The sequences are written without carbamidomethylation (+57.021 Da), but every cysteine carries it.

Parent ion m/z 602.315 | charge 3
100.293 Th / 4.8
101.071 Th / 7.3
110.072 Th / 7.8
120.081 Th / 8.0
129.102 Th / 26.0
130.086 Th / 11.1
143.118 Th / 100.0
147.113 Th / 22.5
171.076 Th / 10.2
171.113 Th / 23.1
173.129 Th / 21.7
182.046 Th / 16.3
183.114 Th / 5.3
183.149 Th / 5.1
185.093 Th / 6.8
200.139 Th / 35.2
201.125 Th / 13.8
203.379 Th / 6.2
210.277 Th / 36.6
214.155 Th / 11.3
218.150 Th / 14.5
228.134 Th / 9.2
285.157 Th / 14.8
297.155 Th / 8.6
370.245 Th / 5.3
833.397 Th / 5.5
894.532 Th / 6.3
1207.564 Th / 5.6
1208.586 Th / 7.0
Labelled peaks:
147.11,y1
218.15,y2
833.40,y7
171.11,b2
285.16,b3
129.10,y1-H2O
130.09,y1-NH3
200.14,y2-H2O
201.13,y2-NH3
143.12,a2
228.13,internal LN
Possible sequences:
* GLNISITTTAKNDEEAK (fairly high)
Elemental formula: C75H129N21O30 | Bonds covered: 5 of 16 | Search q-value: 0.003 | Order not fixed by the main ion series: G1-L2, I4-A10, K11-E15

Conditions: Sample origin: Cupriavidus necator H16. Experimental condition: strain: Re2058/pCB113 (derived from H16); material: promoter pull-down eluate from crude protein extract; medium: mineral salts medium with canola oil and urea; treatment: promoter DNA pull-down. The proteins had been digested by trypsin. Source instrument: Q Exactive HF. Processing: isotope clusters collapsed and converted to charge 1; other peaks left as measured.